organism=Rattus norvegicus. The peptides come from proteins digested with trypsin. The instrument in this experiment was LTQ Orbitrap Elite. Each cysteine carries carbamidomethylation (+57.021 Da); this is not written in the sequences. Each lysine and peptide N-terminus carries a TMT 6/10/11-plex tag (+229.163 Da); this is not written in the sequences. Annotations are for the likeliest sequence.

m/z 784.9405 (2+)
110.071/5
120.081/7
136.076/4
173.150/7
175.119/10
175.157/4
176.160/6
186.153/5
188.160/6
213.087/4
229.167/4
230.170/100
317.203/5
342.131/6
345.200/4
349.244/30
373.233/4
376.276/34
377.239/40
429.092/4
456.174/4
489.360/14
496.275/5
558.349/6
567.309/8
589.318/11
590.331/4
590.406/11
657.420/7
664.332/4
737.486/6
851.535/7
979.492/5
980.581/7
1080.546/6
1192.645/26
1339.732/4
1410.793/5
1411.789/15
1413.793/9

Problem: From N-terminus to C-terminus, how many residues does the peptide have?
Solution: Peptide length = 9 residues.

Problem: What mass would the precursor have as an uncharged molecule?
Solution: 1567.866 Da, calculated as (m/z − 1.00728) × 2.

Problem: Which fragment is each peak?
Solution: 230.170 tag ion, 377.239 b(1), 376.276 y(1), 349.244 a(1), 1192.645 y(8), 489.360 y(2), 589.318 b(3), 590.406 y(3), 120.081 Imm-F, 342.131 internal PDE, 737.486 y(4), 213.087 internal PD, 456.174 internal PDEN

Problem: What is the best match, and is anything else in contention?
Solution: FPDENFTLK
Estimated probability: 99%

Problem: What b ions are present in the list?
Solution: b1 and b3.

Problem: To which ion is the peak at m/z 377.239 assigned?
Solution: The ion observed at m/z 377.239 is b(1). It represents the first residue (F), charge 1+.